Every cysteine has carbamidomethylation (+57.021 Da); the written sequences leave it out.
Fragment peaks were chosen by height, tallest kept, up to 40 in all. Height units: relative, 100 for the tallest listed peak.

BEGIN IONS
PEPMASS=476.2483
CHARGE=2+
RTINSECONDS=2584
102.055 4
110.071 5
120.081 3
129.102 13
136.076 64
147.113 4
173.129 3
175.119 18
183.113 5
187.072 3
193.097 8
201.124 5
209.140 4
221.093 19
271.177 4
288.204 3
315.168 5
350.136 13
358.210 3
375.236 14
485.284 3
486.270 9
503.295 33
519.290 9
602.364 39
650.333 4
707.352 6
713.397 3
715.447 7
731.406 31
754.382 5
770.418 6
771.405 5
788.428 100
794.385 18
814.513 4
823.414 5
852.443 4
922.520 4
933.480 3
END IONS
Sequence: YGEVQSLR
P(correct): 99%
Lower-ranked matches: none close
Modified residues: none; Mass error: -0.1 ppm; Bonds covered: 7 of 7; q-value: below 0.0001; Protein match: Polycystin domain-containing protein (g.19943, A0A1B6GVF8); Protein positions: 78-85; Order not fixed by the main ion series: none
Assigned peaks: 102.055 (immonium E); 136.076 (immonium Y); 173.129 (int(SL-CO)); 175.119 (y1); 183.113 (int(SL-H2O)); 187.072 (int(GE)); 193.097 (a2); 201.124 (int(SL)); 221.093 (b2); 271.177 (y2-NH3); 288.204 (y2); 315.168 (int(VQS)); 350.136 (b3); 358.210 (y3-NH3); 375.236 (y3); 485.284 (y4-H2O); 486.270 (y4-NH3); 503.295 (y4); 602.364 (y5); 713.397 (y6-H2O); 731.406 (y6); 770.418 (y7-H2O); 771.405 (y7-NH3); 788.428 (y7)

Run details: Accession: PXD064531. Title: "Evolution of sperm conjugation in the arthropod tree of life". Recorded for this sample: organism: Cuerna striata; material: spermatostyles (pooled from several males); extract: SDS-PAGE gel slice, in-gel tryptic digest; fraction: gel slice 2. Proteins were cut into peptides with trypsin. Recorded on Orbitrap Fusion Lumos.